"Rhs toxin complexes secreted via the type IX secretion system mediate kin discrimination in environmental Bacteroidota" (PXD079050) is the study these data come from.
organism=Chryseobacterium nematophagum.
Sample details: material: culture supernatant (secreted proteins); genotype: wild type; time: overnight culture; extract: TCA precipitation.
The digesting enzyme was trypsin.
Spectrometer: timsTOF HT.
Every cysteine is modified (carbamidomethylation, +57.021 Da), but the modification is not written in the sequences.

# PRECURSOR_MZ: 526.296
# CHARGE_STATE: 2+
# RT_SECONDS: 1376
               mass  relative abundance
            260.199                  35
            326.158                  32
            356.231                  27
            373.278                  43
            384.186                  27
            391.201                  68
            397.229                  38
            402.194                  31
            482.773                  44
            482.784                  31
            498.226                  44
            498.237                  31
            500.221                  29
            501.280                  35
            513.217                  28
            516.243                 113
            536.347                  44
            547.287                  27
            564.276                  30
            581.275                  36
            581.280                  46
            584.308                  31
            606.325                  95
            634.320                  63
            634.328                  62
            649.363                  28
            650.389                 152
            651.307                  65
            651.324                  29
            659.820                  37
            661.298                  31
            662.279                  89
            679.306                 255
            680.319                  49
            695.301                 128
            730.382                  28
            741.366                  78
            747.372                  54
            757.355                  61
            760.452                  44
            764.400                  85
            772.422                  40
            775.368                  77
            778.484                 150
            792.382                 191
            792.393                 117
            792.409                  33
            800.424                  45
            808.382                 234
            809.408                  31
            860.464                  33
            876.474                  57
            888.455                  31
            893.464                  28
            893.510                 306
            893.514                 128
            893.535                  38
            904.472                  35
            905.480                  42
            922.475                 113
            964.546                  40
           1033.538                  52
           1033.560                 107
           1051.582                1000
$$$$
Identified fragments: 260.20 (y2 +LK); 373.28 (y3 +I); 536.35 (y4 +Y); 650.39 (y5 +N); 778.48 (y6 +K); 893.51 (y7 +D); 964.55 (y8 +A); 482.77 (y8^2); 402.19 (b4); 516.24 (b5 +N); 679.31 (b6 +Y); 792.39 (b7 +I); 905.48 (b8 +L); 876.47 (y7-NH3); 384.19 (b4-H2O); 498.23 (b5-H2O); 661.30 (b6-H2O); 662.28 (b6-NH3); 775.37 (b7-NH3); 888.46 (b8-NH3); 651.31 (a6); 764.40 (a7); 1051.58 (parent); 391.20 (internal-NYI)
Interpretation: SADKNYILK
Conf.: 99%
Modifications: none | Molecular formula: C47H78N12O15 | Calculated monoisotopic mass: 1050.5710 Da | Explained intensity: 56% | Cleavages seen: 8 of 8 | Protein match: Type IV secretion system putative lipoprotein virB7 (bamD, A0A3M7TCI3) | Location: 27-35 | Species: Chryseobacterium nematophagum